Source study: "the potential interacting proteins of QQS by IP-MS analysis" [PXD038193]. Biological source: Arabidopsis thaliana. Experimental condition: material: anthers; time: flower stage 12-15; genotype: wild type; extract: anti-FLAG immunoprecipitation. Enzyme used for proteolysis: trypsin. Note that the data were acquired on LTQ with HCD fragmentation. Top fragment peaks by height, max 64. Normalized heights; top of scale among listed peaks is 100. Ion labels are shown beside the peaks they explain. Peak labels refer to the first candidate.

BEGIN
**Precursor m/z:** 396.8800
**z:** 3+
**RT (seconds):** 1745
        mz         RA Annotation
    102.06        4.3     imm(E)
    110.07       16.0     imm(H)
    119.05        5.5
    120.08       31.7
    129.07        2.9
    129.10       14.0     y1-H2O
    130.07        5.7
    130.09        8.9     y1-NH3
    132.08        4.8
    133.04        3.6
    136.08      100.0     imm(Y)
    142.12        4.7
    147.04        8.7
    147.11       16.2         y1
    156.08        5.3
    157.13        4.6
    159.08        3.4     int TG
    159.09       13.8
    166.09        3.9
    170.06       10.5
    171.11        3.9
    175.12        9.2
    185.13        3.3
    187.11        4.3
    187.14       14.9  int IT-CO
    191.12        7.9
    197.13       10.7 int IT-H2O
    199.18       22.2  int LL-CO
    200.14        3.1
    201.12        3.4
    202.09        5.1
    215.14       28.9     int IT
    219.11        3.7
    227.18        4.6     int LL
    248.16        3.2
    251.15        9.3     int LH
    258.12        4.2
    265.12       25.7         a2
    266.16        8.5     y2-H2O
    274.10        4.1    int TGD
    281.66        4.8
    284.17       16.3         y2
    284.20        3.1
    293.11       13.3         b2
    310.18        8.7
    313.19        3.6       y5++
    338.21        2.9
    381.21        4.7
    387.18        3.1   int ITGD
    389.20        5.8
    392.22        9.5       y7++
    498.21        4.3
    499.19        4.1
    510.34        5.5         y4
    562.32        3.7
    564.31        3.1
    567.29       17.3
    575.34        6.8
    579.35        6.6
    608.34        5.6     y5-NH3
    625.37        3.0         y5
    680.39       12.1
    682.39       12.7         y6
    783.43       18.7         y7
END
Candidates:
1. YEITGDLLHK (0.99)
Modified residues: none; Elemental formula: C54H85N13O17; Calculated mass: 1187.6186 Da; Matched intensity: 61%; Backbone bonds with an ion: 7 of 9; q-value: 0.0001; Precursor neutral mass: 1187.618 Da; Order not fixed by the main ion series: Y1-E2